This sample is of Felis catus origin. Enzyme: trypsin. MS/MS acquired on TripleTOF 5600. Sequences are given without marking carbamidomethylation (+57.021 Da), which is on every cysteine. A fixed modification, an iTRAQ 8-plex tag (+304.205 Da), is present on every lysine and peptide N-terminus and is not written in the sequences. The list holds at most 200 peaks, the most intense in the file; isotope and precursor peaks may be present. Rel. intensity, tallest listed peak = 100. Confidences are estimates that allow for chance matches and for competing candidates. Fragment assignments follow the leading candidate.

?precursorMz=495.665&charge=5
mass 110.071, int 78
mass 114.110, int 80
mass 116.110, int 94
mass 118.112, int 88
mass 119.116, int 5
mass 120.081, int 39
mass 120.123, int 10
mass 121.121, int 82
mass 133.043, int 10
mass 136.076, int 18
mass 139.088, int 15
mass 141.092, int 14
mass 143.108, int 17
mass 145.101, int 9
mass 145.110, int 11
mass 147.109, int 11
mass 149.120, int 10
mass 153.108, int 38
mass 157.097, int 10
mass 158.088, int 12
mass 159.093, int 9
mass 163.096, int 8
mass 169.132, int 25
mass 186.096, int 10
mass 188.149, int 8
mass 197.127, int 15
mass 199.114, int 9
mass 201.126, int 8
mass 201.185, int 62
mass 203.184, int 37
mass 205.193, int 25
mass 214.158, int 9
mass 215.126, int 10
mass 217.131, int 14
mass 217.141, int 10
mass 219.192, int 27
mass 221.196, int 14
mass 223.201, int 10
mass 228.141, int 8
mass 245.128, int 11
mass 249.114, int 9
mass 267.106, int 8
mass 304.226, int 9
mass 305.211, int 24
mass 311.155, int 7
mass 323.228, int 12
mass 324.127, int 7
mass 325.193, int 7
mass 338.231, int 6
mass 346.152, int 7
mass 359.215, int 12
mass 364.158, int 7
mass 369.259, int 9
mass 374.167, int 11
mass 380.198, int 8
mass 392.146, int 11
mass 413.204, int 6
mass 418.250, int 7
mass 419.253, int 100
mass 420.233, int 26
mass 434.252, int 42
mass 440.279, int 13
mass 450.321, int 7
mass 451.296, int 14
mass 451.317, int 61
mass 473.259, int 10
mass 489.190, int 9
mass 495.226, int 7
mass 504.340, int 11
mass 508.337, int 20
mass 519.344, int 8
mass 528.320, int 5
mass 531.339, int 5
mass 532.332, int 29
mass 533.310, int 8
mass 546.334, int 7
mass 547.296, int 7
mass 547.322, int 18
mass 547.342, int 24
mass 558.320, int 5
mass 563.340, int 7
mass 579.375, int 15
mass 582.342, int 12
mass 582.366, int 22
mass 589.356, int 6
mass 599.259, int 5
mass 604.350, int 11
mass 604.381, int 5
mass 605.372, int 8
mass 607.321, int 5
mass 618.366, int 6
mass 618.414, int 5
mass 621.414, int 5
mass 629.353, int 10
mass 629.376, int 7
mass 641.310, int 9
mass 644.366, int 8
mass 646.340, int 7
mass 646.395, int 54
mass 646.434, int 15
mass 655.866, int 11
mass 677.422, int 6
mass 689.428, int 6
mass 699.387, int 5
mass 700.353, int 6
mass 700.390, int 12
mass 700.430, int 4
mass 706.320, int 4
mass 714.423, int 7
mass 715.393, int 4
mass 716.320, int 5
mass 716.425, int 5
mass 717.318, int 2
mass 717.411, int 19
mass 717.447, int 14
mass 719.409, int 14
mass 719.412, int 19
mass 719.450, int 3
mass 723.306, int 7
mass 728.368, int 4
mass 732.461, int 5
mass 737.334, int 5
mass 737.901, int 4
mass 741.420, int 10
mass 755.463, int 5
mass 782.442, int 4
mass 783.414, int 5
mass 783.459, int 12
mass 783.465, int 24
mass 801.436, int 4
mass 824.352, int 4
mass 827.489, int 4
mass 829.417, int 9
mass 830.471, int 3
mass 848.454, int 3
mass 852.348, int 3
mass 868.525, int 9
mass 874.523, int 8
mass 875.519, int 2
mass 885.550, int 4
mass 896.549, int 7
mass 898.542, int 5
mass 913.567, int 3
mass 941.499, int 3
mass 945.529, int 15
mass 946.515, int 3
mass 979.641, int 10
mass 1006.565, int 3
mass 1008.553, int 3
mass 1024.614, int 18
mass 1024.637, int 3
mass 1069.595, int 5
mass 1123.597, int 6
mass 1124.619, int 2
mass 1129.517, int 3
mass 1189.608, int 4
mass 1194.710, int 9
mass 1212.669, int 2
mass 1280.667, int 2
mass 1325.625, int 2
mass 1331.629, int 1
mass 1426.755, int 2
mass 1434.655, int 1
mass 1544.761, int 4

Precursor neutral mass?
Neutral mass = 5 × (m/z − 1.00728) = 2473.289 Da.

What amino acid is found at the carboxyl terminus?
That is lysine (K).

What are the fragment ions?
419.253 b_1, 116.110 reporter ion, 118.112 reporter ion, 121.121 reporter ion, 114.110 reporter ion, 110.071 imm(H), 451.317 y_1, 646.395 b_3, 532.332 b_2, 305.211 cleaved tag, 582.366 y_2, 719.412 y_3, 717.411 b_4, 945.529 y_5, 700.390 b_4-NH3, 504.340 a_2, 392.146 internal FED, 120.123 reporter ion, 473.259 y_5²⁺, 629.353 b_3-NH3, 346.152 internal PEH-H2O, 364.158 internal PEH, 119.116 reporter ion, 1544.761 y_10-NH3, 848.454 y_4

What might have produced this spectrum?
- NLNAPVQPFEDPEHMK [very high]